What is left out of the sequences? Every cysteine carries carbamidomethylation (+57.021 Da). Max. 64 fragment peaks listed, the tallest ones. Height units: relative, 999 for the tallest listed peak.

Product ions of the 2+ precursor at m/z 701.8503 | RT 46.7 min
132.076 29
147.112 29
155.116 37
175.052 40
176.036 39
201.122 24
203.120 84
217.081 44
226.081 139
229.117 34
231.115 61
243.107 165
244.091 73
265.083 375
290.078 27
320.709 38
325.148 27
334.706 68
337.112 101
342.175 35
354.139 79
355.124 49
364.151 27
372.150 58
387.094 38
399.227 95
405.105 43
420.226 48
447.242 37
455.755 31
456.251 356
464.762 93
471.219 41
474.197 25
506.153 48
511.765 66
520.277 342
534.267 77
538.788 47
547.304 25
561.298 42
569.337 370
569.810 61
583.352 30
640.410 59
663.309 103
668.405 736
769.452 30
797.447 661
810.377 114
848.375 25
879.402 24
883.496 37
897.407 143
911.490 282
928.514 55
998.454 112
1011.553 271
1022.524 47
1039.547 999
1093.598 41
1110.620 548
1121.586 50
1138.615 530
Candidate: IRADIVENQVMD [near certain, 99%]
Modified residues: none | Chemical formula: C58H99N17O21S | Error: -4.4 ppm | Cleavages seen: 7 of 11 | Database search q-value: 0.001
What each peak is: int(DI-CO) at 201.122; int(VM-CO) at 203.120; int(EN-H2O) at 226.081; int(DI) at 229.117; int(VM) at 231.115; int(NQ) at 243.107; int(EN) at 244.091; y2 at 265.083; b6²⁺ at 334.706; int(NQV) at 342.175; int(ENQ-H2O) at 354.139; y3 at 364.151; int(ENQ) at 372.150; b7²⁺ at 399.227; b8-H2O²⁺ at 447.242; b4 at 456.251; int(VENQ) at 471.219; y4-H2O at 474.197; b9-NH3²⁺ at 511.765; b9²⁺ at 520.277; b10-NH3²⁺ at 561.298; b5 at 569.337; b10²⁺ at 569.810; a6 at 640.410; b6 at 668.405; a7 at 769.452; b7 at 797.447; a8 at 883.496; b8 at 911.490; a9 at 1011.553; b9-NH3 at 1022.524; b9 at 1039.547; a10 at 1110.620; b10-NH3 at 1121.586; b10 at 1138.615

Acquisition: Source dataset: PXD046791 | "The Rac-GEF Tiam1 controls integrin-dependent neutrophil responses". Species: Mus musculus. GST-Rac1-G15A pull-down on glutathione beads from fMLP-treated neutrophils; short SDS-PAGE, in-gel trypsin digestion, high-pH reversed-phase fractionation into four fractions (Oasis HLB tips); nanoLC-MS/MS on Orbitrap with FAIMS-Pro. Peptides were produced with trypsin as the protease. Precursors were fragmented using HCD; instrument: Orbitrap Fusion Lumos.